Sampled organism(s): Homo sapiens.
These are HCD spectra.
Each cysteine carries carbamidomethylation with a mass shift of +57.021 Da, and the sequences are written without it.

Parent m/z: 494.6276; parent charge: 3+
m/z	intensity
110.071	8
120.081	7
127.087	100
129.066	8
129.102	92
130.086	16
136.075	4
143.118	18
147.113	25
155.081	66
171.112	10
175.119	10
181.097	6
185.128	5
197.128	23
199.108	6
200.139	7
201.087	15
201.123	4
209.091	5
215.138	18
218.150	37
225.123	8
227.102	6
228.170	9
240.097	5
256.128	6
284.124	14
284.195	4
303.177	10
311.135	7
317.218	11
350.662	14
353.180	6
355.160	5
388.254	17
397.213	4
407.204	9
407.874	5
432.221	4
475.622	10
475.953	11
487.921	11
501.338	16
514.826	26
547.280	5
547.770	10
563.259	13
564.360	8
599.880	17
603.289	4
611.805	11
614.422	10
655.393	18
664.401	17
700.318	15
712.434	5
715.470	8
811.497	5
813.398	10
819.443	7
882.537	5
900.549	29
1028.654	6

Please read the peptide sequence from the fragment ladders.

The 3+ precursor at m/z 494.6276 corresponds to a neutral mass of 1480.861 Da.

Reading from the C-terminal end, the y series starts at water plus a proton (19.018):
y1 147.113: +128.095 = K
y2 218.150: +71.037 = A
y3 317.218: +99.068 = V
y4 388.254: +71.036 = A
y5 501.338: +113.084 = L/I
y6 614.422: +113.084 = L/I
y7 715.470: +101.048 = T
y9 900.549: +185.079 = tentatively A + N, or G + Q, order unknown
y10 1028.654: +128.105 = K
Subtracting the last y ion from MH+: 453.21 = unidentified residues

Reading the b ions from the N-terminus, with a proton (1.007) as the start:
b2 155.081: +154.074 = tentatively G + P, order unknown
b3 284.124: +129.043 = E
b4 355.160: +71.036 = A

The complement of y 1028.654 lies 99.06 from b 355.160: V

These steps get as far as [154.074 Da]EAVK[185.079 Da]TLLAVAK, leaving the gaps open. L is written for L/I.

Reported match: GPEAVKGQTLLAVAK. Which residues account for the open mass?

- GP: calculated 154.074, observed 154.074
- GQ: calculated 185.080, observed 185.079
Total: 1480.861 Da calculated, 1480.861 Da from the precursor.

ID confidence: high, 99%
Fragment assignments: y1 (147.113); y2 (218.150); y3 (317.218); y4 (388.254); y5 (501.338); y6 (614.422); y7 (715.470); y9 (900.549); y10 (1028.654); y10^2 (514.826); y11^2 (564.360); y12^2 (599.880); y13^2 (664.401); y14^3 (475.622); b2 (155.081); b3 (284.124); b4 (355.160); y1-H2O (129.102); y1-NH3 (130.086); y2-H2O (200.139); y2-NH3 (201.123); y9-H2O (882.537); y13-H2O^2 (655.393); a2 (127.087); a3 (256.128); internal AV-CO (143.118); internal AV (171.112); internal LA (185.128); internal TL-H2O (197.128); internal PE-CO (199.108); internal EA (201.087); internal PE-H2O (209.091); internal TL (215.138); internal PE (227.102); internal VK (228.170); internal LAV (284.195); y14^3 13C (475.953)